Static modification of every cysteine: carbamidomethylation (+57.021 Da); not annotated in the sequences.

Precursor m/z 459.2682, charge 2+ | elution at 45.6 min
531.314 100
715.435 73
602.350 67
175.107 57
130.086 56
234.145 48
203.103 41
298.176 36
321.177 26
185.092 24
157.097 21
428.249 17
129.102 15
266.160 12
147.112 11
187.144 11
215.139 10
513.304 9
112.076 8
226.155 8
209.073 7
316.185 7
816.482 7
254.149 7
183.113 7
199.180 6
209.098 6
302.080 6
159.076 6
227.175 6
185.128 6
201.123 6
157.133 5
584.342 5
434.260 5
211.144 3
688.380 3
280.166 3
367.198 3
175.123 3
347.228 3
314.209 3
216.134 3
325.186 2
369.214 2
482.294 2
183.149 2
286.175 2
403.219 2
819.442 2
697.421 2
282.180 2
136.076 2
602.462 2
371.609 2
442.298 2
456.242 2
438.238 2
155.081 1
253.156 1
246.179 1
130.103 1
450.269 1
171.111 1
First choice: TTLAPLSSK
Est. probability: 99%
Alternative assignments: n/a
Mods: none
Molecular formula: C40H72N10O14
Monoisotopic mass: 916.5229 Da
Mass error: -1.2 ppm
Matched intensity: 82%
Bond coverage: 8 of 8
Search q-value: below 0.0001
Precursor neutral mass: 916.522 Da
Stretches of unproven order: none
Fragment matches:
531.314 100 = y5+
715.435 73 = y7+
602.350 67 = y6+
175.107 57 = a2+
130.086 56 = y1-NH3+
234.145 48 = y2+
203.103 41 = b2+
298.176 36 = b3-H2O+
321.177 26 = y3+
185.092 24 = b2-H2O+
157.097 21 = unknown
428.249 17 = unknown
129.102 15 = y1-H2O+
266.160 12 = y5++
147.112 11 = y1+
187.144 11 = internal TL-CO
215.139 10 = internal TL
513.304 9 = y5-H2O+
112.076 8 = unknown
226.155 8 = unknown
209.073 7 = unknown
316.185 7 = b3+
816.482 7 = y8+
254.149 7 = unknown
183.113 7 = internal LS-H2O
199.180 6 = unknown
209.098 6 = unknown
302.080 6 = unknown
159.076 6 = unknown
227.175 6 = unknown
185.128 6 = internal LA
201.123 6 = internal LS
157.133 5 = internal LA-CO
584.342 5 = y6-H2O+
434.260 5 = y4+
211.144 3 = internal PL
688.380 3 = unknown
280.166 3 = unknown
367.198 3 = unknown
175.123 3 = unknown
347.228 3 = unknown
314.209 3 = unknown
216.134 3 = y2-H2O+
325.186 2 = unknown
369.214 2 = b4-H2O+
482.294 2 = unknown
183.149 2 = internal PL-CO
286.175 2 = internal TLA
403.219 2 = unknown
819.442 2 = unknown
697.421 2 = y7-H2O+
282.180 2 = internal LAP
136.076 2 = unknown
602.462 2 = unknown
371.609 2 = unknown
442.298 2 = unknown
456.242 2 = unknown
438.238 2 = unknown
155.081 1 = unknown
253.156 1 = unknown
246.179 1 = unknown
130.103 1 = unknown
450.269 1 = unknown
171.111 1 = unknown

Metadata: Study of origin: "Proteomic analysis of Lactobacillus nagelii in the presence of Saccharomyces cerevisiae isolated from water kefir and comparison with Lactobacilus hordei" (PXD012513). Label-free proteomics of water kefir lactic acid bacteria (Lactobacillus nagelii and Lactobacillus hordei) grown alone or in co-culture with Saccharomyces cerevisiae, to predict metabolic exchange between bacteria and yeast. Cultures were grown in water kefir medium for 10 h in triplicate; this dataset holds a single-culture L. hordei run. The sample: organism: Liquorilactobacillus hordei; strain: TMW 1.1822; material: whole culture cells; treatment: none (single culture); time: 10 hour; medium: water kefir medium. The proteins underwent trypsin digestion. Fragment spectra were generated by HCD and measured on Q Exactive HF.